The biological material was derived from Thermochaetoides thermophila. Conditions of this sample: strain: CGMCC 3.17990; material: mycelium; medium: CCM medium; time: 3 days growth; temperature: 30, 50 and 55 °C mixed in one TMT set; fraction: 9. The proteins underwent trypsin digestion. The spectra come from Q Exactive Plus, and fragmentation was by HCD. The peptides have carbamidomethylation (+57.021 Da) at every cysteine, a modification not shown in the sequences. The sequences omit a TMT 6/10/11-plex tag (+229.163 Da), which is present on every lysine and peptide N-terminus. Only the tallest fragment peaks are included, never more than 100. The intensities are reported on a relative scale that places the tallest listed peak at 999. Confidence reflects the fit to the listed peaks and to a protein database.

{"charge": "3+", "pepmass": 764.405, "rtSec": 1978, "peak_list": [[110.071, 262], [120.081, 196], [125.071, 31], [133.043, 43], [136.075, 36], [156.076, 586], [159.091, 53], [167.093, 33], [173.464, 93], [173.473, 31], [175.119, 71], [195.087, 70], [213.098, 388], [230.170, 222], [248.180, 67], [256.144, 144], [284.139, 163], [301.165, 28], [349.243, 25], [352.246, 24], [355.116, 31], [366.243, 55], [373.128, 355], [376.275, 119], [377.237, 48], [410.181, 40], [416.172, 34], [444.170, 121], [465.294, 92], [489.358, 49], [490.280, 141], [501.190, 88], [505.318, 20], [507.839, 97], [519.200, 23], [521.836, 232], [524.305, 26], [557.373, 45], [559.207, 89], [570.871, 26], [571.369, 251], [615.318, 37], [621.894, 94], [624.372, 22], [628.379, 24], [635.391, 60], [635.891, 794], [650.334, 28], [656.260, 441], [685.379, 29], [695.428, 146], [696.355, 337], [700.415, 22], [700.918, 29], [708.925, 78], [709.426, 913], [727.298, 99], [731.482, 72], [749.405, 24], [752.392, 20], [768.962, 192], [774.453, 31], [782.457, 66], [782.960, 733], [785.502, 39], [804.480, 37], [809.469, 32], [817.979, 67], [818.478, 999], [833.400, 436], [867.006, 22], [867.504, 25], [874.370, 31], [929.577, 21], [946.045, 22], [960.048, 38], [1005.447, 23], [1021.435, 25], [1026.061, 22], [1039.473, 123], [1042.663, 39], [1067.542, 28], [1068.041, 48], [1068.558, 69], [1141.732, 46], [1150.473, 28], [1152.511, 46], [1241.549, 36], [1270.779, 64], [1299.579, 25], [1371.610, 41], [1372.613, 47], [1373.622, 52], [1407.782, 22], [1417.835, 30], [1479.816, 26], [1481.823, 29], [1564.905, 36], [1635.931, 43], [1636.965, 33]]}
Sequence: SGKPTLVEFFAPWCGH - 99%
Mods: only the fixed ones; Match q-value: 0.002; Source protein: protein disulfide-isomerase (CTHT_0065740, G0SGB6); Residues: 37-52; Species: Chaetomium thermophilum; Neutral mass: 2290.193 Da; Cleavage: one end was not made by the enzyme; Residues the ladder does not order: S1-K3, P4-T5
What each peak is: 110.071 is immonium H; 120.081 is immonium F; 133.043 is immonium C(cam); 156.076 is y1; 159.091 is immonium W; 195.087 is y2-H2O; 213.098 is y2; 230.170 is intact tag; 256.144 is int. PW-CO; 284.139 is int. PW; 355.116 is y3-H2O; 366.243 is b3^2+; 373.128 is y3; 444.170 is int. PWC; 465.294 is b5^2+; 501.190 is int. PWCG; 521.836 is b6^2+; 559.207 is y4; 571.369 is b7^2+; 635.891 is b8^2+; 656.260 is y5; 700.415 is b9-H2O^2+; 700.918 is b9-NH3^2+; 709.426 is b9^2+; 727.298 is y6; 731.482 is b3; 774.453 is b10-NH3^2+; 782.960 is b10^2+; 809.469 is b11-H2O^2+; 818.478 is b11^2+; 867.006 is b12^2+; 867.504 is b12^2+ M+1; 874.370 is y7; 929.577 is b5; 960.048 is b13^2+; 1021.435 is y8; 1042.663 is b6; 1141.732 is b7; 1150.473 is y9; 1270.779 is b8; 1417.835 is b9; 1564.905 is b10